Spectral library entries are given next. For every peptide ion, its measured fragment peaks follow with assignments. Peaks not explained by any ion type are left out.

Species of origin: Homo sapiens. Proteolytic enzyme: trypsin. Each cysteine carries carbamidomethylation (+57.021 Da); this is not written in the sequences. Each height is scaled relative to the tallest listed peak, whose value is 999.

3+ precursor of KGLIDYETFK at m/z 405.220
• mz 147.113 intens 999 y1
• mz 293.114 intens 96 int. YE
• mz 294.182 intens 494 y2
• mz 299.208 intens 599 b3
• mz 384.298 intens 230 a4
• mz 395.227 intens 688 y3
• mz 412.292 intens 550 b4
• mz 506.259 intens 496 y4-18
• mz 524.272 intens 434 y4
• mz 527.319 intens 858 b5
• mz 687.335 intens 296 y5
• mz 690.385 intens 208 b6
• mz 802.363 intens 156 y6
Match confidence: 99%